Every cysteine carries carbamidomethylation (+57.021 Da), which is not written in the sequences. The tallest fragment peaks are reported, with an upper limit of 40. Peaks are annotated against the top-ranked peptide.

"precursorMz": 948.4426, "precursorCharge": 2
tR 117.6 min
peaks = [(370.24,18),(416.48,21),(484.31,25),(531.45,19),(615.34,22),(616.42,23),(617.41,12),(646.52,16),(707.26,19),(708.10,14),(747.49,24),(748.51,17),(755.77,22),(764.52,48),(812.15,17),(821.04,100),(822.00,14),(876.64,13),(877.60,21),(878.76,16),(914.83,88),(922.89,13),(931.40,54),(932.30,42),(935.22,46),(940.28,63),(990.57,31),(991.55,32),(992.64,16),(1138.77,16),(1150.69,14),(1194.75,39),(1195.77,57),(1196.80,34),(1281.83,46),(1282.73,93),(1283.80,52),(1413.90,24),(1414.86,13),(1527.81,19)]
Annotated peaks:
y11 1281.83
y10 1194.75
y8 990.57
b4 484.31
y6 747.49
b5 615.34
y3 416.48
y4 531.45
y12^2+ 707.26
b3 370.24
y5 646.52
y7 876.64
Best match: [Formyl]-IDINMSGFNETDDLKR
Certainty: 90%
Theoretical neutral mass: 1894.8731 Da; Mass error: -1.3 ppm; Explained intensity: 23%; Cleavages seen: 10 of 15; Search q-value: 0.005; From protein: Plastin-3 (PLS3, P13797); Position in protein: 321-336; Organism: Homo sapiens; Order not shown by the fragments: I1-I3, G7-F8, L14-R16

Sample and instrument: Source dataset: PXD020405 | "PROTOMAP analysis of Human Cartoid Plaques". Species of origin: Homo sapiens. Sample conditions: material: carotid atherosclerotic plaque tissue; clinical group: carotid atherosclerosis; method: SDS-PAGE in-gel tryptic digest, label-free LC-MS/MS; fraction: gel band 8. The proteins were cleaved with trypsin. MS/MS fragmentation: CID. The fragment scans are low resolution (about ±0.5 m/z).